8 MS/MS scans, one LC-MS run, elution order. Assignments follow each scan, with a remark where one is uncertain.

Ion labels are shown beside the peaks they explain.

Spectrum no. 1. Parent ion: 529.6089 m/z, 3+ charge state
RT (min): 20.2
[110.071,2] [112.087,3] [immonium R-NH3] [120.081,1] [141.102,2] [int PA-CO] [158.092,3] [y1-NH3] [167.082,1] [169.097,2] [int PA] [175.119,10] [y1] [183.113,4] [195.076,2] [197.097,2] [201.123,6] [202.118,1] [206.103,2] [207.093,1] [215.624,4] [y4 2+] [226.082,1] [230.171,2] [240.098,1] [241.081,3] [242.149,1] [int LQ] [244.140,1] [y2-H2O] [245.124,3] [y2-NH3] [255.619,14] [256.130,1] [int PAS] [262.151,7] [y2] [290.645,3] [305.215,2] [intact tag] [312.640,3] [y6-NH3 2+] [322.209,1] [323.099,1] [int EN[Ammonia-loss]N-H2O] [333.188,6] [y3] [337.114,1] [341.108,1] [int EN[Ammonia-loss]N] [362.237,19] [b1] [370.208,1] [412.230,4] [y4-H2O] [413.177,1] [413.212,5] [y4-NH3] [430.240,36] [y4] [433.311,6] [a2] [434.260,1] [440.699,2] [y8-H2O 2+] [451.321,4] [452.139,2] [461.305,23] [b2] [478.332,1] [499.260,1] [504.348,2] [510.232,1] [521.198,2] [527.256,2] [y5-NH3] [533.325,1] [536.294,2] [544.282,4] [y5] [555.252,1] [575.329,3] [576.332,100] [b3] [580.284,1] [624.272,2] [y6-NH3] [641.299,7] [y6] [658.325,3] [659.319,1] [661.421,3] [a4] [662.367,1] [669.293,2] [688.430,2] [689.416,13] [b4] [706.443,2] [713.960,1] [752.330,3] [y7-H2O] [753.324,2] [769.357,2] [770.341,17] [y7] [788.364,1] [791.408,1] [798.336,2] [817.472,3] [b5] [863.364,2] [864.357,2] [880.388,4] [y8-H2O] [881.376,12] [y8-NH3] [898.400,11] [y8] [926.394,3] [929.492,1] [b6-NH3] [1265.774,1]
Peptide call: [TMTpro]-GVDLQEN[Ammonia-loss]NPASR
Probability: 40%
Alternatives: [TMTpro]-GVDLQENN[Ammonia-loss]PASR 30%; none of these 30%
These differ only in where the modification sits.

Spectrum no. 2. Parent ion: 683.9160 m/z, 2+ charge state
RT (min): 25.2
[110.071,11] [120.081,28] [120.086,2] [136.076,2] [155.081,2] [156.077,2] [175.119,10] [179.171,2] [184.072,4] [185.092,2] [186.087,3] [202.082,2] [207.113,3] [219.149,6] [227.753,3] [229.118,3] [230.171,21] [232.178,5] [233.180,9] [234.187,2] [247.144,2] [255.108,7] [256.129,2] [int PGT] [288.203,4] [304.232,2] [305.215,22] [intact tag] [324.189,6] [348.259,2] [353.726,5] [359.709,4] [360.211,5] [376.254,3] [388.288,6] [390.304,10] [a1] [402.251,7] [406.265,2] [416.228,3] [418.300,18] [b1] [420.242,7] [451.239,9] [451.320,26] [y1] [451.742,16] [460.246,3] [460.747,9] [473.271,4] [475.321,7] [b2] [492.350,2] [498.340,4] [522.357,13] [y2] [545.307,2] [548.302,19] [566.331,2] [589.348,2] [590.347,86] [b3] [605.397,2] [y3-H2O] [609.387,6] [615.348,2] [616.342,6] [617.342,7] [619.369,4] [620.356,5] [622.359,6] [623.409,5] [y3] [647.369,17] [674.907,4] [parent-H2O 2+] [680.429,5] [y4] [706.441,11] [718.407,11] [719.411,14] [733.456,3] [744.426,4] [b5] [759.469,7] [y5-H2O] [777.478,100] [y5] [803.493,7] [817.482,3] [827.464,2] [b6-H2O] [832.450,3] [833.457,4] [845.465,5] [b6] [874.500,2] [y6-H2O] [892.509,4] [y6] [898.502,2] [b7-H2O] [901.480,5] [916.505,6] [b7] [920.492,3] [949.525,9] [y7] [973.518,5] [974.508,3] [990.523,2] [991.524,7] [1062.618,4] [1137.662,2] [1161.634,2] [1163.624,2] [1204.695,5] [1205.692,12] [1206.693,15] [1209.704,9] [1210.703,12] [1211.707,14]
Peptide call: [TMTpro]-LGDPGTAK[TMTpro]
Probability: 99%
Backbone bonds with an ion: 7 of 7
Protein match: DNA replication licensing factor MCM5 (MCM5, P33992)

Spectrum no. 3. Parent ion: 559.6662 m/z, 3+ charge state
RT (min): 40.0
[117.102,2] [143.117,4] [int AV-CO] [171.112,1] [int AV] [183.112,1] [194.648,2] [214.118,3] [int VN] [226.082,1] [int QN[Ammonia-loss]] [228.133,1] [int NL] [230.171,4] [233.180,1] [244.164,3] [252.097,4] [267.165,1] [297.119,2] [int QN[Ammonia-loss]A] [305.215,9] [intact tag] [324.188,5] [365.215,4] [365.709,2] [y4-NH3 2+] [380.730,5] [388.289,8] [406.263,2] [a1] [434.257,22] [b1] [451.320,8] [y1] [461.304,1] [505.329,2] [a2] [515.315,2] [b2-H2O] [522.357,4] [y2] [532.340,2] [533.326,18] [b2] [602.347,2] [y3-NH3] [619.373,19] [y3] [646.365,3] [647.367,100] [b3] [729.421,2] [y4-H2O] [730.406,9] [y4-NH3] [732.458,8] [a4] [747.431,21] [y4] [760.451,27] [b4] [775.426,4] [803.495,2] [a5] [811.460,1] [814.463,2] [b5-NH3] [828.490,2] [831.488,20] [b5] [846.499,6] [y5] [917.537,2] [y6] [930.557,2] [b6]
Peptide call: [TMTpro]-EVNLAVQN[Ammonia-loss]AK[TMTpro]
Probability: 75%
Alternatives: none of these 25%

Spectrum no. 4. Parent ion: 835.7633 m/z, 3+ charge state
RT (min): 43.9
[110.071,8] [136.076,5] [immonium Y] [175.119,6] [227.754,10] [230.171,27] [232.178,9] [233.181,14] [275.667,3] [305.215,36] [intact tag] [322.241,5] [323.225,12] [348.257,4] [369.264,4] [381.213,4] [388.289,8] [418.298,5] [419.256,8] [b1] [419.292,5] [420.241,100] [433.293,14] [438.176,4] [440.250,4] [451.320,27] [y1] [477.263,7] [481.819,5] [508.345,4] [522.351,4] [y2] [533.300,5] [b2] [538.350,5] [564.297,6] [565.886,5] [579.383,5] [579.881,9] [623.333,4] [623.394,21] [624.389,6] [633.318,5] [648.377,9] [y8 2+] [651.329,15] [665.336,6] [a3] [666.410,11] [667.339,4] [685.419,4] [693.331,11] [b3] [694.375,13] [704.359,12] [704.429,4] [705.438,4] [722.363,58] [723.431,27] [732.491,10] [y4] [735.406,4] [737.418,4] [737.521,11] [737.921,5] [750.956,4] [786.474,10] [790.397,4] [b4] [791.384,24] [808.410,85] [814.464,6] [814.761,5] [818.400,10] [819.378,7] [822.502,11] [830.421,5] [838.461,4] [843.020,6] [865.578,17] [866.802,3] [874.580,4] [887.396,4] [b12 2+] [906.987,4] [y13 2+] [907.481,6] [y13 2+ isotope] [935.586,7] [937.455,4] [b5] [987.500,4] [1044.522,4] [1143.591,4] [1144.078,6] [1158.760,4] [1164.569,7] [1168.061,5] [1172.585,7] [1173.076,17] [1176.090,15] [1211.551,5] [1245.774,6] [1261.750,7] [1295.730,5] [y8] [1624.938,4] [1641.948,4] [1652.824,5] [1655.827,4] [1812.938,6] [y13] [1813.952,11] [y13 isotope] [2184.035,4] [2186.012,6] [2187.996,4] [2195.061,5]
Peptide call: [TMTpro]-NNC[Carbamidomethyl]PFSADEN[Deamidated]YRPLAK[TMTpro]
Probability: 65%
Alternatives: none of these 35%

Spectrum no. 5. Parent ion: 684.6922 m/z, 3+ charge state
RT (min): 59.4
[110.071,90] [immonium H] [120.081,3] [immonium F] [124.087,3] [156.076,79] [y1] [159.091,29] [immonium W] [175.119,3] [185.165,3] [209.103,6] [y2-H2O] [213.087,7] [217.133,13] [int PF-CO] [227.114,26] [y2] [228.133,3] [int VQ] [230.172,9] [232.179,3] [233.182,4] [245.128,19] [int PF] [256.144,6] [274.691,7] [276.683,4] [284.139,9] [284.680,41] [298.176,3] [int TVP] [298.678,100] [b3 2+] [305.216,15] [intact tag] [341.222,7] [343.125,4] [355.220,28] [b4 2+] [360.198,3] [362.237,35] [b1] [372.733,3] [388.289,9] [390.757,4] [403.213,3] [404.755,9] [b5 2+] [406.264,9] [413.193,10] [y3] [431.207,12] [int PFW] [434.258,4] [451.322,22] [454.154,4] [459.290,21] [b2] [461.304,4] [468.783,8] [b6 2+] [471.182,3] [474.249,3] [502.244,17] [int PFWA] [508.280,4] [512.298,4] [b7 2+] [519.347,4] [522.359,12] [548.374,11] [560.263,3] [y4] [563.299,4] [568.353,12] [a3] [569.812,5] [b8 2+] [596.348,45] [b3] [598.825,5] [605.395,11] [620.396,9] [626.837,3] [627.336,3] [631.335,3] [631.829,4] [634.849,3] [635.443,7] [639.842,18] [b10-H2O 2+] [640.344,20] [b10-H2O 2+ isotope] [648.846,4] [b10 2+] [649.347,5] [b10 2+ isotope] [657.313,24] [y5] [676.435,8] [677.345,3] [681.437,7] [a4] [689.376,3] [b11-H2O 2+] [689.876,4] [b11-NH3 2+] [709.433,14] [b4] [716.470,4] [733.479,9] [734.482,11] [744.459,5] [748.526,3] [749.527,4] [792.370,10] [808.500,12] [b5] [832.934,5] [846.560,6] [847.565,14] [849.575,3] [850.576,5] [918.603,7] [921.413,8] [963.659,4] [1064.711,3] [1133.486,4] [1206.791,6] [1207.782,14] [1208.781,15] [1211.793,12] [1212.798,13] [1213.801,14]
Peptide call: [TMTpro]-GPHLVQSDGTVPFWAH
Probability: 99%
Backbone bonds with an ion: 14 of 15
Protein match: Protein ERGIC-53 (LMAN1, P49257)

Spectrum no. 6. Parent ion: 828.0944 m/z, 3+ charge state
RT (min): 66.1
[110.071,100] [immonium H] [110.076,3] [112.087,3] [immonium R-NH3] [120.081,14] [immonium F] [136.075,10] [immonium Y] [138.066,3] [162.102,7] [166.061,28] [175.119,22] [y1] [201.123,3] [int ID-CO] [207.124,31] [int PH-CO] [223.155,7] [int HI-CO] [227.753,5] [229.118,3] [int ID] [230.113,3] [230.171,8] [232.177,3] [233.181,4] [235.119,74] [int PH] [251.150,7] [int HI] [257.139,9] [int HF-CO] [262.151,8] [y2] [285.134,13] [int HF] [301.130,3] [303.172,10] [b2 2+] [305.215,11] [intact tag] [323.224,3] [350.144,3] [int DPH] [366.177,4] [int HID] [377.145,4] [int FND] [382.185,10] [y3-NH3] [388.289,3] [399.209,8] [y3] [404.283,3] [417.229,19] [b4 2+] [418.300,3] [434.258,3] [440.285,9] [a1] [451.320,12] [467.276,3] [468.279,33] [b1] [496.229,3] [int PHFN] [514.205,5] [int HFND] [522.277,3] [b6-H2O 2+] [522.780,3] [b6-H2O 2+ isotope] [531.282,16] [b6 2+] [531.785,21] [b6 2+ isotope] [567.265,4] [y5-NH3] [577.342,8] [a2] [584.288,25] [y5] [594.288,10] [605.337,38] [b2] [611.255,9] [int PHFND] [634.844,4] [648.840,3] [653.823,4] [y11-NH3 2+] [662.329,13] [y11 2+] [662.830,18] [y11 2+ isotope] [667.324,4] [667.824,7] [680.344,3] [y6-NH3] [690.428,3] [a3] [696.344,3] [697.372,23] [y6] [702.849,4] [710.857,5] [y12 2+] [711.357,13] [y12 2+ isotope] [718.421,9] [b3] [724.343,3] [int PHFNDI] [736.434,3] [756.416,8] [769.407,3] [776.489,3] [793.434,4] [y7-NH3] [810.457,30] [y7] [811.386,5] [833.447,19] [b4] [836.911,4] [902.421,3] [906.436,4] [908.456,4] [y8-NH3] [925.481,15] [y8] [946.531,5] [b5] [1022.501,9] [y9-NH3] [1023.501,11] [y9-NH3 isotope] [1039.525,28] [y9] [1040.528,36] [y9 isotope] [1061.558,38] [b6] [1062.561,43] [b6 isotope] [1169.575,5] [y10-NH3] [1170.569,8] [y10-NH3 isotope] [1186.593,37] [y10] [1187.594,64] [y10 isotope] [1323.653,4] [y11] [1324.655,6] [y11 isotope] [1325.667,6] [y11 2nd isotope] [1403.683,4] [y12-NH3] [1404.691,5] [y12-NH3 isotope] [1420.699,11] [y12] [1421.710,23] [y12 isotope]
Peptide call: [TMTpro]-YHIDLDPHFNDILGQHSR selected as M+1
Probability: 99%
Backbone bonds with an ion: 16 of 17
Protein match: Casein kinase II subunit alpha' (CSNK2A2, P19784)

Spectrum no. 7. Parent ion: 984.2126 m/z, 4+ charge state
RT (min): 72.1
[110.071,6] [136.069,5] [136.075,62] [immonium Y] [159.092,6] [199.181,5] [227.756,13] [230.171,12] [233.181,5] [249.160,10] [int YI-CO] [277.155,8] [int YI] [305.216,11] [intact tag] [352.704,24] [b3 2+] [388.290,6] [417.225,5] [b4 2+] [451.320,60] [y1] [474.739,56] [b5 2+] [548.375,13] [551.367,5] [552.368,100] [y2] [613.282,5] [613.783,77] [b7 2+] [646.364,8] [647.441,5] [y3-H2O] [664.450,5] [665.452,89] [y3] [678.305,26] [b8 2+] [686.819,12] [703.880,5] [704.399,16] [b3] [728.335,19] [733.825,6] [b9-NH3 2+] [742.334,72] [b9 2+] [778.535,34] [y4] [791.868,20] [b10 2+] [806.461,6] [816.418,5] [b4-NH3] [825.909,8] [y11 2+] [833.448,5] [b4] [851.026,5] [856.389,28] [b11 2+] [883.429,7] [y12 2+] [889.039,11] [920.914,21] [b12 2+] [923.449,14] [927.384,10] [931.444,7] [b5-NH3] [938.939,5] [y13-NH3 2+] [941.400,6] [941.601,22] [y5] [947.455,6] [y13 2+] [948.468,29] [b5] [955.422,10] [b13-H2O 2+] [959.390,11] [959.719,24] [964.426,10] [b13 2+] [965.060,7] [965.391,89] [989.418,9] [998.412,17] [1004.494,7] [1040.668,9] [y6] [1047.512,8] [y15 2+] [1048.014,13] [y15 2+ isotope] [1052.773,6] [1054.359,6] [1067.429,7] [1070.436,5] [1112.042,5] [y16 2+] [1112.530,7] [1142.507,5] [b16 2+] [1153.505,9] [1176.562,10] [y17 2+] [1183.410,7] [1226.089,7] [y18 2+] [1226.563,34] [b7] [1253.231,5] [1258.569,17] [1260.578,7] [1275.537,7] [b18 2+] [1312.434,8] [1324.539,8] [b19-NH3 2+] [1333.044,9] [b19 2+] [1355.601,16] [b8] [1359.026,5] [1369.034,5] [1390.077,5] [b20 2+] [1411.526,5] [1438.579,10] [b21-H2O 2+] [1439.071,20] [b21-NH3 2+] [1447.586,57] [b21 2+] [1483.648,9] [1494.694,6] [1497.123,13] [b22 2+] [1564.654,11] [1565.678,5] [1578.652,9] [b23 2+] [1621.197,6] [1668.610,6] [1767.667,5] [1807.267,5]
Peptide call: [TMTpro]-RQDEDYDEQVEESLQDEDDNDVYILTK[TMTpro] with a sodium ion in place of a proton (+21.982 Da); the site is not settled
Probability: 90%
Protein match: Importin-5 (IPO5, O00410)

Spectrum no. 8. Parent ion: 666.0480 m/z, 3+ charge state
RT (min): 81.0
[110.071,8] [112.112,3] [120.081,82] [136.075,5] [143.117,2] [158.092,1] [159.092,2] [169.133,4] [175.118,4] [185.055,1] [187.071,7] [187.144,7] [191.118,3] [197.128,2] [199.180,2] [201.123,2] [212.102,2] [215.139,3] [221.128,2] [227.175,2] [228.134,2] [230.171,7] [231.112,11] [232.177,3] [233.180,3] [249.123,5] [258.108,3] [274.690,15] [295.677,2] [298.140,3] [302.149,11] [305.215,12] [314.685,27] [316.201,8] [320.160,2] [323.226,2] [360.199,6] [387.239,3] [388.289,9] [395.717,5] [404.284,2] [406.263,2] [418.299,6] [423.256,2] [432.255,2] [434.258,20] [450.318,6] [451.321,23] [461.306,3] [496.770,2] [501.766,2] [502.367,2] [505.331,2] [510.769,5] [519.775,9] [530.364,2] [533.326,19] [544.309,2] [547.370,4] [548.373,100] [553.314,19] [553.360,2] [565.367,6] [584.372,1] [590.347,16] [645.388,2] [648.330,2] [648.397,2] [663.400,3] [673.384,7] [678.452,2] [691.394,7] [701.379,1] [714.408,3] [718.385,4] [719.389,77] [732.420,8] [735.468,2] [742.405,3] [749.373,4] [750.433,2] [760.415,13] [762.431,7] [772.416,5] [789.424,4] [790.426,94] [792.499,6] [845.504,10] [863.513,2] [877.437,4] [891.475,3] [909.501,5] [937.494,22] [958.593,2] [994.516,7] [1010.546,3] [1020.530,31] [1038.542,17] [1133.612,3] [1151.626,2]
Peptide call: unknown

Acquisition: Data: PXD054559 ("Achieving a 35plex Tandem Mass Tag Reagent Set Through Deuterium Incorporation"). The sample derives from Homo sapiens. Experimental condition: material: cells. The protease here was trypsin. Precursor fragmentation: HCD.